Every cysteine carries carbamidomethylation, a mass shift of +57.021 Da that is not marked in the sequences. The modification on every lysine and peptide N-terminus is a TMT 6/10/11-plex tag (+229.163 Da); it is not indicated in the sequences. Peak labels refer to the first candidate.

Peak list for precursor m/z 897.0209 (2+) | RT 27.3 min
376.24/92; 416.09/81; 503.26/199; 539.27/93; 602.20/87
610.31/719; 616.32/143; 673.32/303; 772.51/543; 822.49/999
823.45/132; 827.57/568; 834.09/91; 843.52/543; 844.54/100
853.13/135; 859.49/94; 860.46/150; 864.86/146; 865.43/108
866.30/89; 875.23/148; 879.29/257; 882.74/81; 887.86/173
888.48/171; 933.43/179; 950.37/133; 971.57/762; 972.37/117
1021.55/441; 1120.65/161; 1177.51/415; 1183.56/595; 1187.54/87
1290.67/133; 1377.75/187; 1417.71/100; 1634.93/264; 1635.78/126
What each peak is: 376.24 is y1; 416.09 is b2; 503.26 is b3; 539.27 is y2; 610.31 is y3; 616.32 is b4; 673.32 is b5; 772.51 is b6; 822.49 is y5; 823.45 is y5 13C; 843.52 is b7; 844.54 is b7 13C; 887.86 is prec-H2O++; 933.43 is y6-NH3; 950.37 is y6; 971.57 is b8; 1021.55 is y7; 1120.65 is y8; 1177.51 is y9; 1183.56 is b10; 1290.67 is y10; 1377.75 is y11; 1417.71 is b12
Sequence: SVSLGVAQPDAYK
Assignment confidence: confident, 99%
Alternative assignments: n/a
Monoisotopic mass: 1792.0136 Da; Precursor error: +7.6 ppm; Backbone bonds with an ion: 10 of 12; Protein: Uncharacterized protein YggE (yggE, P0ADS7); Position in protein: 142-154; Precursor neutral mass: 1792.027 Da

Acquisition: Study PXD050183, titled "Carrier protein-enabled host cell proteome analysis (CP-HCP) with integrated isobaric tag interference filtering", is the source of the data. The specimen is from Escherichia coli. Sample conditions: strain: DH5-alpha; material: cell lysate digest; medium: LB broth. Enzyme: trypsin. Mass spectrometer Orbitrap Fusion, fragmentation CID. Low-resolution MS/MS; allow 0.5 m/z on fragment masses.